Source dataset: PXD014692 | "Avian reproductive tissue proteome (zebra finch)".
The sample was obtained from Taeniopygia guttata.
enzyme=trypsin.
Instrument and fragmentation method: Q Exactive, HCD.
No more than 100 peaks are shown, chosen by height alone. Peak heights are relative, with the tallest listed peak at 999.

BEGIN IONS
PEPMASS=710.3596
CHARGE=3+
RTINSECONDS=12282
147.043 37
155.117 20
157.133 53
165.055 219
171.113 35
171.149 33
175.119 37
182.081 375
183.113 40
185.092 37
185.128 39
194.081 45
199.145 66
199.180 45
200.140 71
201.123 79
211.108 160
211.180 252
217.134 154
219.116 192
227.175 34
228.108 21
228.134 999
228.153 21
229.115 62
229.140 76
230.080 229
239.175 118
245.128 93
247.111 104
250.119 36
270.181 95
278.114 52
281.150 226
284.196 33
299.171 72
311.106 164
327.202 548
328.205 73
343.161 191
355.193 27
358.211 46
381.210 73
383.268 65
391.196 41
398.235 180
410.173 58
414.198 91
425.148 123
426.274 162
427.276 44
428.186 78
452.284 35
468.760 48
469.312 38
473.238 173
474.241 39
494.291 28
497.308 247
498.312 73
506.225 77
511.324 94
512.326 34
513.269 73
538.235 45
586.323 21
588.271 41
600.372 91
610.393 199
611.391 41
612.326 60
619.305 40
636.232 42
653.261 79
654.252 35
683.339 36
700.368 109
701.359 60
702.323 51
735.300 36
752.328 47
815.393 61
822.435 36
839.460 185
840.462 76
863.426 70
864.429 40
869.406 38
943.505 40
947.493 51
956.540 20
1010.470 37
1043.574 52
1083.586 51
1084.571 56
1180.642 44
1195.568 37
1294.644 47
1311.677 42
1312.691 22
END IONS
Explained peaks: 182.08 y1 +Y | 281.15 y2 +V | 428.19 y3 +M[+15.9949] | 228.13 b2 +VQ | 327.20 b3 +V | 426.27 b4 +V | 497.31 b5 +A | 610.39 b6 +I | 839.46 b8 +ND | 1083.59 b10 +PF | 410.17 y3-H2O | 869.41 y7-CH4SO | 211.11 b2-NH3 | 822.44 b8-NH3 | 200.14 a2 | 469.31 a5 | 270.18 internal-VVA | 284.20 internal-VAI | 299.17 internal-AIN | 343.16 internal-IND | 358.21 internal-PFI | 383.27 internal-VVAI | 391.20 internal-LNY | 414.20 internal-AIND | 425.15 internal-NYM[+15.9949] | 473.24 internal-DPFI | 506.23 internal-DLNY | 538.24 internal-LNYM[+15.9949] | 586.32 internal-PFIDL | 700.37 internal-PFIDLN | 229.14 b2 isotope | 328.21 b3 isotope | 427.28 b4 isotope | 474.24 internal-DPFI isotope | 498.31 b5 isotope | 611.39 b6 isotope | 840.46 b8 isotope
Top candidate: VQVVAINDPFIDLNYM[+15.9949]VY [99%]
Mods: oxidation on M16 | Monoisotopic mass: 2128.0551 Da | Error: +0.9 ppm | Backbone bonds with an ion: 10 of 17 | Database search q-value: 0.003 | Peptide ends: one end was not made by the enzyme